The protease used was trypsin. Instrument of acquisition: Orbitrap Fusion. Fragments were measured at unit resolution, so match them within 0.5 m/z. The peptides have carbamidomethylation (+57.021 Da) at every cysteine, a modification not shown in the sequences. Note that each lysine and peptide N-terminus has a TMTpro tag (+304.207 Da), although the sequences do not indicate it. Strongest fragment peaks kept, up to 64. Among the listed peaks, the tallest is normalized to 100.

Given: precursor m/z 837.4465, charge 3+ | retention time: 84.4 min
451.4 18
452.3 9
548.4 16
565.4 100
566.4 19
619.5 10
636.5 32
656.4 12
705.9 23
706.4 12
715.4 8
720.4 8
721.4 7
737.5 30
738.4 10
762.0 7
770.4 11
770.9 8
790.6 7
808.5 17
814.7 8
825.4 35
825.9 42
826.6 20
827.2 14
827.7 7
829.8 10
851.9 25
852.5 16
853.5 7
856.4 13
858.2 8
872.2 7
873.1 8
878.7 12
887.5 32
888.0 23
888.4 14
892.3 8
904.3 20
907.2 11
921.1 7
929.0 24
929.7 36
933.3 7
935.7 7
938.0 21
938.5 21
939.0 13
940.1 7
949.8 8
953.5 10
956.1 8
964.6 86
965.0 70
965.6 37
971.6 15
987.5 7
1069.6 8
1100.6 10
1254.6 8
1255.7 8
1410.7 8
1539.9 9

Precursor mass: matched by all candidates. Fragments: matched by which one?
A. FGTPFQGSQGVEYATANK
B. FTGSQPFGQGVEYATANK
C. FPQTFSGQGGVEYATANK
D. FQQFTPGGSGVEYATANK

The answer is FTGSQPFGQGVEYATANK, option B. A count of matched b and y ions gives 11 for A, 15 for B, 13 for C and 13 for D.

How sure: near certain, 99%
Interpreted peaks: y2 565.4; b16-H2O²⁺ 964.6; b5 825.4; y3 636.5; b14²⁺ 887.5; y4 737.5; b13²⁺ 851.9; b15-H2O²⁺ 929.0; b11²⁺ 705.9; b15²⁺ 938.0; y2 iso1 566.4; y1 451.4; y5 808.5; y2-NH3 548.4; y6 971.6; b10²⁺ 656.4; b14-H2O²⁺ 878.7; b12²⁺ 770.4; y4 iso1 738.4; y6-H2O 953.5; y7 1100.6; b12 1539.9; b7 1069.6; b11 1410.7; y4-NH3 720.4; b9 1254.6; y5-H2O 790.6